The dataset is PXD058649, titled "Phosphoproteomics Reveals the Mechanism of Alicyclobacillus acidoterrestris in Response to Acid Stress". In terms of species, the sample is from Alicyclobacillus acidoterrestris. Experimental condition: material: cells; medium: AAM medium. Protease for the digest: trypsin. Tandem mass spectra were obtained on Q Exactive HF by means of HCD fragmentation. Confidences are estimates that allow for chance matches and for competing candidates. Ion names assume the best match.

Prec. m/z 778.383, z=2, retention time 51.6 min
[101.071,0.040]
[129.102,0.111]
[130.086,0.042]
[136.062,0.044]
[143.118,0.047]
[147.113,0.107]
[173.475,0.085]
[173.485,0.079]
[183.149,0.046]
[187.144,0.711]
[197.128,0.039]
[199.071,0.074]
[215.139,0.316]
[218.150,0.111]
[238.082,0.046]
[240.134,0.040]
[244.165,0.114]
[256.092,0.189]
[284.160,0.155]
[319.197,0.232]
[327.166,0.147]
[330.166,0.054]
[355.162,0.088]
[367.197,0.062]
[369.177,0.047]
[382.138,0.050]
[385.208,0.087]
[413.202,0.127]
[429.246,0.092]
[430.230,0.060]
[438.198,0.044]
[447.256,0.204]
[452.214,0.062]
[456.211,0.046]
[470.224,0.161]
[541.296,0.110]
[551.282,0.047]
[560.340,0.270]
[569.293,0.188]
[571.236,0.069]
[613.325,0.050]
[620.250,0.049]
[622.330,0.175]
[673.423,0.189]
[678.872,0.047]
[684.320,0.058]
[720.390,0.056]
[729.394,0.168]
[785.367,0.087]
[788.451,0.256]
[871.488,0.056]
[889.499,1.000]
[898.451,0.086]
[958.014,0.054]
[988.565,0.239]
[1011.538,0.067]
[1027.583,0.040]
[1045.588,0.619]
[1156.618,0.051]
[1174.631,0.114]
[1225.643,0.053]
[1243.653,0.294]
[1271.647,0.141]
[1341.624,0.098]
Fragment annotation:
y1: 147.11
y2: 218.15
y3: 319.20
y4: 447.26
y5: 560.34
y6: 673.42
y7: 788.45
y8: 889.50
y9: 988.57
y10: 1045.59
y11: 1174.63
y12: 1341.62
b2: 215.14
b3: 382.14
y1-H2O: 129.10
y1-NH3: 130.09
y4-H2O: 429.25
y4-NH3: 430.23
y8-H2O: 871.49
y10-H2O: 1027.58
y11-H2O: 1156.62
y12-H3PO4: 1243.65
y12-H3PO4²⁺: 622.33
y13-H3PO4²⁺: 678.87
b2-H2O: 197.13
b3-H3PO4: 284.16
b4-H3PO4: 413.20
b5-H3PO4: 470.22
b6-H3PO4: 569.29
b8-H3PO4: 785.37
b9-H3PO4: 898.45
b10-H3PO4: 1011.54
a2: 187.14
parent-H3PO4²⁺: 729.39
internal TDI: 330.17
immonium Q: 101.07
Assignment: TLS[Phospho]EGVTDILQTAK
Conf.: secure
Chemical formula: C63H111N16O27P; Calculated mass: 1554.7542 Da; Matched intensity: 77%; Cleavages seen: 12 of 13; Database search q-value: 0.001; From protein: Glucose-6-phosphate isomerase (pgi, T0CJK8); Organism: Alicyclobacillus acidoterrestris; Observed mass: 1554.751 Da